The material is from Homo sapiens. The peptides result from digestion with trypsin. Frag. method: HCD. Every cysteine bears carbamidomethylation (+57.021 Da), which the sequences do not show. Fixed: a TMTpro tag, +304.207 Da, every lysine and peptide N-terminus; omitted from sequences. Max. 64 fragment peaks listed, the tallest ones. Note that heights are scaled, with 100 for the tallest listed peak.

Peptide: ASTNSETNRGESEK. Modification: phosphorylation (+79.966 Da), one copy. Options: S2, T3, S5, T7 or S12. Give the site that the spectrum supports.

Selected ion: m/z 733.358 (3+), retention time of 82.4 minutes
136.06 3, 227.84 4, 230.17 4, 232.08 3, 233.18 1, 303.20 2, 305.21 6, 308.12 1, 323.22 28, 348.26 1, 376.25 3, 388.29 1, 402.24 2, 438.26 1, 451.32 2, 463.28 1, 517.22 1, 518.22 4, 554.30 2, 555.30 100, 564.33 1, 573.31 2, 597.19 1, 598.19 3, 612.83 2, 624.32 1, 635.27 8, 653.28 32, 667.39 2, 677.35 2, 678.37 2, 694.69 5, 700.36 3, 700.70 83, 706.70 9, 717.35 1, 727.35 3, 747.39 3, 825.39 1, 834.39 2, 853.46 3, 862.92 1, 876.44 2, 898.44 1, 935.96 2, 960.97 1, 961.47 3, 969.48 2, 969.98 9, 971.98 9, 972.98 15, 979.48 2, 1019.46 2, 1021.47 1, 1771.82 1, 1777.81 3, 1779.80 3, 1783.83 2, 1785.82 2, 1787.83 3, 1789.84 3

ASTNS(ph)ETNRGESEK, modified at S5. With the modification on S5 there is a fit to b3 at 564.33 and b4 at 678.37; with it on T3 there is not. y8^2+ at 612.83 and y9^2+ at 677.35 can be matched with the modification on S5, but not with it on T7. S5 fits b2 at 463.28, b3 at 564.33 and b4 at 678.37; the alternative, S2, fails to.

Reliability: very strong
Fragment annotation: 451.32 is y1, 667.39 is y3, 853.46 is y5, 612.83 is y8^2+, 677.35 is y9^2+, 376.25 is b1, 463.28 is b2, 564.33 is b3, 678.37 is b4, 862.92 is y13-98^2+, 747.39 is b5-98, 876.44 is b6-98, 624.32 is b9-98^2+, 717.35 is b11-98^2+, 825.39 is b13-98^2+, 348.26 is a1, 700.70 is precursor-98^3+, 727.35 is precursor-18^3+, 305.21 is tag ion